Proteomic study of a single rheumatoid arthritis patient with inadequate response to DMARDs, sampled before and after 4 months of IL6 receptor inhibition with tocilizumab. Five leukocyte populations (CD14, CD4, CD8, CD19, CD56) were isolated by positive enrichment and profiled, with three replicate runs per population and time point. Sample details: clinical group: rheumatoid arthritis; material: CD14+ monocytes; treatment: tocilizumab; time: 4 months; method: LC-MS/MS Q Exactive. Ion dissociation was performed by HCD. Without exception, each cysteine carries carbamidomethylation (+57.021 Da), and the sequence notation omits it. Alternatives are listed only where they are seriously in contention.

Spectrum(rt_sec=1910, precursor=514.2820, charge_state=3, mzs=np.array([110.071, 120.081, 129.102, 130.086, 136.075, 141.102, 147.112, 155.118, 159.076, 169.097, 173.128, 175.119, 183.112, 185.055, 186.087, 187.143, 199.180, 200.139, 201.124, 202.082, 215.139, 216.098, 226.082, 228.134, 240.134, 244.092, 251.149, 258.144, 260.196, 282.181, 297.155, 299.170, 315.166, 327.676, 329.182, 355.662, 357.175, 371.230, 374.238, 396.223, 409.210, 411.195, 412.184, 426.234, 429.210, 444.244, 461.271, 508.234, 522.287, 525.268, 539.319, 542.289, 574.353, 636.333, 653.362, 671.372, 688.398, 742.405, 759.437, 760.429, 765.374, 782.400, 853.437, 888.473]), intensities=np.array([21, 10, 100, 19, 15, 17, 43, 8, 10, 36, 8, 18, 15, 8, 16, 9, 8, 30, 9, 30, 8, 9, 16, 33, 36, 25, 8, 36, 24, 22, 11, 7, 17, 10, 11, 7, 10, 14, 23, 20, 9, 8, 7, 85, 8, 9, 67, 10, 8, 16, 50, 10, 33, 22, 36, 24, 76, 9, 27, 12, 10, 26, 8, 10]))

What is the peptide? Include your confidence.
#1 KEPALNEANLSNLK (prob. 99%)

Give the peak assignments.
129.102: y1-H2O, 426.234: b4, 688.398: y6, 461.271: y4, 539.319: b5, 147.112: y1, 653.362: b6, 258.144: b2, 169.097: b3-H2O^2+, 240.134: b2-H2O, 574.353: y5, 228.134: internal LN, 200.139: internal LN-CO, 202.082: internal SN, 759.437: y7, 782.400: b7, 244.092: internal NE, 260.196: y2, 671.372: y6-NH3, 374.238: y3, 282.181: internal PAL, 636.333: b6-NH3, 396.223: internal PALN, 130.086: y1-NH3, 315.166: internal NLS, 226.082: internal NE-H2O, 525.268: internal PALNE, 186.087: internal AN, 183.112: internal LS-H2O, 297.155: internal NLS-H2O, 765.374: b7-NH3, 357.175: internal LNE, 888.473: y8, 409.210: b4-NH3, 444.244: y4-NH3, 216.098: internal NE-CO, 201.124: internal LS, 742.405: y7-NH3, 853.437: b8, 173.128: internal LS-CO, 522.287: b5-NH3, 429.210: internal NLSN, 299.170: internal ALN

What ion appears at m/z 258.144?
The peak at m/z 258.144 belongs to b2, i.e. the first 2 residues (KE), charge 1+.

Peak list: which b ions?
b2, b4, b5, b6, b7 and b8.